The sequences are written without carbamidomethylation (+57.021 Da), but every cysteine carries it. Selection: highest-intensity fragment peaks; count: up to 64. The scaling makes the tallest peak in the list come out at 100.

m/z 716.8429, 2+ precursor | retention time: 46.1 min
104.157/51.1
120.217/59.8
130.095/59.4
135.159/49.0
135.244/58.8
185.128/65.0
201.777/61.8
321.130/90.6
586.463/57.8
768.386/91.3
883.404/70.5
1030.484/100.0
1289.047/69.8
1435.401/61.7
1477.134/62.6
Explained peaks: y6 768.386 | y7 +D 883.404 | y8 +F 1030.484 | b2 +IA 185.128
Peptide: IASMFDLTSEYR
Estimated probability: 90%
Modifications: none
Elemental formula: C63H97N15O21S
Theoretical neutral mass: 1431.6704 Da
Mass error: +0.6 ppm
Bonds covered: 4 of 11
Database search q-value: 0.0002
Organism: Homo sapiens
Precursor neutral mass: 1431.671 Da
Residues whose order the peaks leave open: I1-A2, S3-M4, L7-R12

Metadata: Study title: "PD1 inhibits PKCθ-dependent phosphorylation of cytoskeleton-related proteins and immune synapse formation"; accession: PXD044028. The sample material stems from Homo sapiens. The study asks which intracellular pathways PD1 engagement targets in primary human T cells, using phosphoproteomics and PKCθ co-immunoprecipitation. These runs are PKCθ immunoprecipitates from CD4 T cells triggered with TCR-stimulatory beads carrying PDL1 (PD1 triggering) or a control protein (TACI). Sample details: material: primary CD4 T cells; extract: anti-PKCθ immunoprecipitation. The proteins had been digested by trypsin.